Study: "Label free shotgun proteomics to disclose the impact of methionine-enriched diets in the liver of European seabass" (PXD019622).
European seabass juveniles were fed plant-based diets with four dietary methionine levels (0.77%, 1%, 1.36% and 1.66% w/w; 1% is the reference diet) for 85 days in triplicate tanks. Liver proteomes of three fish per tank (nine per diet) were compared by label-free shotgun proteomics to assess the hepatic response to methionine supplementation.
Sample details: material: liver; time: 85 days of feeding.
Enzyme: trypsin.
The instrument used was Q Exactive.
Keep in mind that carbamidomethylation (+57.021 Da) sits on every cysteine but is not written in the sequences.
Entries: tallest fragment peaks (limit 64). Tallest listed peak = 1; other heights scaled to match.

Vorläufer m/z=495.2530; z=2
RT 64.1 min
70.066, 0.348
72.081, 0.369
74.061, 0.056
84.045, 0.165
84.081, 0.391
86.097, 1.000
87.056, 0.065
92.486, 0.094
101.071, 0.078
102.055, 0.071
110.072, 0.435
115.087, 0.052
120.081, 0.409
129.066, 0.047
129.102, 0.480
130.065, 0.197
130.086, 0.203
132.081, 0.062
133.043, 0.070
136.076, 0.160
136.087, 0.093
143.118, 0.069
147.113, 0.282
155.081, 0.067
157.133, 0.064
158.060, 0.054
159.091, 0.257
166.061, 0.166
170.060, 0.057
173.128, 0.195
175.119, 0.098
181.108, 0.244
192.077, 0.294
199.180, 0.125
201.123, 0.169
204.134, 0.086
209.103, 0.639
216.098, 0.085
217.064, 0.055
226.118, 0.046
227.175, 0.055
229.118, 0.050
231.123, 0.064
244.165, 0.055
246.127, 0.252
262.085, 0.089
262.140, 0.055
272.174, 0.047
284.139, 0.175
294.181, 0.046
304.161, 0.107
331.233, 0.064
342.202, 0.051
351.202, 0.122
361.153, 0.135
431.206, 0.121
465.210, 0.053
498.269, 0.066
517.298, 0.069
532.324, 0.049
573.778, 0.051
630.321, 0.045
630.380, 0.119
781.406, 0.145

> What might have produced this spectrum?
AHPWFFGK - 0.99

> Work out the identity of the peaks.
70.07 is Imm-P; 84.08 is Imm-K-NH3; 110.07 is Imm-H; 120.08 is Imm-F; 129.10 is y1-H2O; 130.09 is y1-NH3; 147.11 is y1; 159.09 is Imm-W; 181.11 is a2; 204.13 is y2; 209.10 is b2; 351.20 is y3; 431.21 is PWF internal; 498.27 is y4; 781.41 is y6
Likely co-fragmented peptide: M(+15.99)NVLADALK [z=2] - 262.09 is b2; 331.23 is y3; 361.15 is b3; 517.30 is y5; 630.38 is y6